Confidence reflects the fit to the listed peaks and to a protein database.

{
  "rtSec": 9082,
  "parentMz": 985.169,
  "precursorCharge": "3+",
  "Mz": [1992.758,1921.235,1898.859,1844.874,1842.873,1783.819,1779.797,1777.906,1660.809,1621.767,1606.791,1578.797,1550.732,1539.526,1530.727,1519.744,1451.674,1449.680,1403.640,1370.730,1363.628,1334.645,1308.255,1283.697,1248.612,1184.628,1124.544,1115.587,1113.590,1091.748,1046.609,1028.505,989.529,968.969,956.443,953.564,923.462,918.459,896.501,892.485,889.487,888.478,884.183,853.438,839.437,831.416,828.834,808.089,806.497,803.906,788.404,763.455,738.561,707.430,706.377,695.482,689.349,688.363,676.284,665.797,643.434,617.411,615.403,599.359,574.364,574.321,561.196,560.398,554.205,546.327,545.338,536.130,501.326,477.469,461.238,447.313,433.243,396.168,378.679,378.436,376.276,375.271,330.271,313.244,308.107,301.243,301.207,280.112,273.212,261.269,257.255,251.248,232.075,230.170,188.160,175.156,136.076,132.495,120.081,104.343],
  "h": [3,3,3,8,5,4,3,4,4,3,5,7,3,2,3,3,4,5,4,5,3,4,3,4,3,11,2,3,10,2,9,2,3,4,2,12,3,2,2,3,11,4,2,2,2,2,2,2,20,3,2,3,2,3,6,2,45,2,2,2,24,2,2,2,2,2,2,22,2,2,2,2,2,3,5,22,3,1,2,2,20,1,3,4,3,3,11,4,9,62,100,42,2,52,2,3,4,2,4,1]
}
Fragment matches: imm(F) = 120.081; imm(Y) = 136.076; intact tag = 230.170; a1 = 273.212; b1 = 301.207; y1 = 376.276; a2 = 433.243; y2 = 447.313; b2 = 461.238; a3 = 546.327; y3 = 560.398; int PSC[Carbamidomethyl]ES = 561.196; b3 = 574.321; y4-CH4SO = 643.434; b4 = 689.349; y4 = 707.430; b10 2+ = 803.906; y5-CH4SO = 806.497; b11 2+ = 853.438; y6-CH4SO = 953.564; b13 2+ = 968.969; b5 = 1046.609; y7-CH4SO = 1113.590; y8-CH4SO = 1184.628; y9-CH4SO = 1283.697; y10-CH4SO = 1370.730; a10 = 1578.797; b10 = 1606.791
Candidates:
1. [TMT6plex]-AC[Carbamidomethyl]LDK[TMT6plex]PSC[Carbamidomethyl]ESVAC[Carbamidomethyl]FYM[Oxidation]LAK[TMT6plex], high, 99%
Mods: a TMT 6/10/11-plex tag on the N-terminus, carbamidomethylation on C2, a TMT 6/10/11-plex tag on K5, carbamidomethylation on C8, carbamidomethylation on C13, oxidation on M16 and a TMT 6/10/11-plex tag on K19
Elemental formula: C120[13C]12H212N27[15N]3O37S4
Calculated mass: 2952.4826 Da
Intensity explained: 45%
Cleavages seen: 12 of 18
Protein match: Uncharacterized protein (MGAL_10B004155, A0A8B6H9Y8)
Position in protein: 142-160
Taxon: Mytilus galloprovincialis
Observed mass: 2952.485 Da

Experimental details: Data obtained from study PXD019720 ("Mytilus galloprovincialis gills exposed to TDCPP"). Species: Mytilus galloprovincialis. Sample conditions: run type: fraction series; material: gills; mixed conditions: control, solvent control (acetone) and TDCPP 10 µg/L at 7 and 28 days; extract: high pH reversed-phase peptide fraction; fraction: fraction 7. The digesting enzyme was trypsin. Run on LTQ Orbitrap Elite.